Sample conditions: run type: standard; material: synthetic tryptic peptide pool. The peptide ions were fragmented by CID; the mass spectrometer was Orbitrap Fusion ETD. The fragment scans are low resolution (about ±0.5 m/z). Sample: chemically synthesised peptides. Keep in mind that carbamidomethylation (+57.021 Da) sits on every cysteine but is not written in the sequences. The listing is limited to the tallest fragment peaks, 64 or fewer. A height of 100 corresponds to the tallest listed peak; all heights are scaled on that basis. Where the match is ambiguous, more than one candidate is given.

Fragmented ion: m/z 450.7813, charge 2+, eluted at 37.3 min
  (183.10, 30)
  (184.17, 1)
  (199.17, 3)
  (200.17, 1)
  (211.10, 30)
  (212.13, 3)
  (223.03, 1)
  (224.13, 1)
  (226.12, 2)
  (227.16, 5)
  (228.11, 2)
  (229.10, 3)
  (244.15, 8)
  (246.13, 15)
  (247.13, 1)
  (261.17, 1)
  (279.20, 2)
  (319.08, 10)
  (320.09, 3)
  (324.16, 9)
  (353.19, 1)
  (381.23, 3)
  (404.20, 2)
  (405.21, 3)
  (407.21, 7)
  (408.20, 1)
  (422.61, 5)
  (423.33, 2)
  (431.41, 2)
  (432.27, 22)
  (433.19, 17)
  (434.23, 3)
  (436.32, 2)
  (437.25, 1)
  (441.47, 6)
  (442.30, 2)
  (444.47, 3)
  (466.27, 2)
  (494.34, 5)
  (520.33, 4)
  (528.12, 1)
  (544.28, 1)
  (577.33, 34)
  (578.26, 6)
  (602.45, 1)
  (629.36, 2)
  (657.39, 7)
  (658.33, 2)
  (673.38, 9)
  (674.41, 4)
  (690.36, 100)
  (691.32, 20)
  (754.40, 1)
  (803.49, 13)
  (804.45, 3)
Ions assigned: y2 (244.15); y3 (407.21); y4 (520.33); y5 (577.33); y6 (690.36); y7 (803.49); b2 (211.10); b3 (324.16); b4 (381.23); b5 (494.34); b6 (657.39); y2-H2O (226.12); y2-NH3 (227.16); y6-NH3 (673.38); a2 (183.10); y3 13C (408.20); y5 13C (578.26); b6 13C (658.33); y6-NH3 13C (674.41); y6 13C (691.32); y7 13C (804.45)
Proposed peptide: PLLGIYPK
Confidence: very strong
Modified residues: none
Precursor mass error: +0.0 ppm
Observed mass: 899.548 Da
Residues the ladder does not order: P7-K8